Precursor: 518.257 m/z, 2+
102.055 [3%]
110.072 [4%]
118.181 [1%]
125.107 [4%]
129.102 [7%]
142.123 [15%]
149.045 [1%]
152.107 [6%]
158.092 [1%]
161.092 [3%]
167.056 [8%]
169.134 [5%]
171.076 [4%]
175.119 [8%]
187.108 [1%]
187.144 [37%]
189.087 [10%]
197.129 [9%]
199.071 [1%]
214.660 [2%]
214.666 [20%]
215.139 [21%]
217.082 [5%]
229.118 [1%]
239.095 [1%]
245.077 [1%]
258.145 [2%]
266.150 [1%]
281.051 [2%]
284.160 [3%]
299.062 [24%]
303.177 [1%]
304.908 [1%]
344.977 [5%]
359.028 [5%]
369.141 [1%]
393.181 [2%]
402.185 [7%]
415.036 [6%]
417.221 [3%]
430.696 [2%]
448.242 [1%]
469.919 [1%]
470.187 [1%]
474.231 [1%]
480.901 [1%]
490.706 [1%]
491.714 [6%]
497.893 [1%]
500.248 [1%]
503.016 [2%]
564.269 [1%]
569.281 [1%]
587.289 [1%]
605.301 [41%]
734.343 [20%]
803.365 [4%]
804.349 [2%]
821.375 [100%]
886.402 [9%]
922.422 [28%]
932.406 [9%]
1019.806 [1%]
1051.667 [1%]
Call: LTSESTNQR (very strong)
Chemical formula: C40H70N14O18
Monoisotopic mass: 1034.4993 Da
Cleavages seen: 7 of 8
Species: Homo sapiens
Order not shown by the fragments: S5-T6
Labelled peaks: 175.119 y_1, 303.177 y_2, 417.221 y_3, 605.301 y_5, 734.343 y_6, 821.375 y_7, 922.422 y_8, 215.139 b_2, 158.092 y_1-NH3, 587.289 y_5-H2O, 803.365 y_7-H2O, 804.349 y_7-NH3, 402.185 y_7-H2O++, 197.129 b_2-H2O, 284.160 b_3-H2O, 187.144 a_2, 161.092 internal-TS-CO, 171.076 internal-TS-H2O, 189.087 internal-TS, 199.071 internal-SE-H2O, 217.082 internal-SE, 102.055 imm(E)

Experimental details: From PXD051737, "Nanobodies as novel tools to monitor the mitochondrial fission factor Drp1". Sample origin: Homo sapiens. Sample conditions: strain: HEK293; material: cell lysate pull-down (bound fraction); extract: nanotrap immunoprecipitation. Digestion protease: trypsin. The spectra were recorded on Q Exactive HF. Fragment m/z values are singly charged equivalents where a charge could be assigned, and as recorded otherwise.